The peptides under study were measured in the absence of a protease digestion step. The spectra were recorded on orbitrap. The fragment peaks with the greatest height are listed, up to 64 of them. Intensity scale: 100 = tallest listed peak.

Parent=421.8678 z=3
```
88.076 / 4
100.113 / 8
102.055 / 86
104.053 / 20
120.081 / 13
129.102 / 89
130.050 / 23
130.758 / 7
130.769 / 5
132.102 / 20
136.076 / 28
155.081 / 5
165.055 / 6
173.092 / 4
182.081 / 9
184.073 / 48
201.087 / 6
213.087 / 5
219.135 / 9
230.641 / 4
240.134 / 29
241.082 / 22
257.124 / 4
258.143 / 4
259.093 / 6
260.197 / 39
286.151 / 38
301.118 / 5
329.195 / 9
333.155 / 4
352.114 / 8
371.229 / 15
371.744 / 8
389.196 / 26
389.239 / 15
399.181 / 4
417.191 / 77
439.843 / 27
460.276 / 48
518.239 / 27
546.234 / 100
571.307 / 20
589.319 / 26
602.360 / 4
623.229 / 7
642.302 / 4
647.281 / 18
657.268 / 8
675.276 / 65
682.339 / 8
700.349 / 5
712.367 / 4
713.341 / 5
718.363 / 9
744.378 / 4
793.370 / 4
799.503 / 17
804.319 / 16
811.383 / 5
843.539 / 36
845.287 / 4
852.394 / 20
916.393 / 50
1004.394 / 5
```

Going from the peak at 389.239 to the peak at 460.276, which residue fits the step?
The gap amounts to 71.037; the matching residue is alanine (A) at residue mass 71.037.

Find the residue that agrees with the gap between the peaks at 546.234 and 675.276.
The observed gap, 129.042, agrees with the residue mass of glutamate (E), 129.043.

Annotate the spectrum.
y1 (132.102); y2 (260.197); y3 (389.239); y4 (460.276); y4++ (230.641); y5 (589.319); y6 (718.363); b2 (286.151); b3 (417.191); b4 (546.234); b5 (675.276); b6 (804.319); b8 (1004.394); y3-H2O (371.229); y5-H2O (571.307); y6-H2O (700.349); b3-H2O (399.181); b5-H2O (657.268); a3 (389.196); a4 (518.239); a5 (647.281); int EA-CO (173.092); int EA (201.087); int EK-H2O (240.134); int EE-H2O (241.082); int EK (258.143); int EE (259.093); E immonium (102.055); M immonium (104.053)

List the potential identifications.
REMEEEAEKL
Estimated probability: 0.99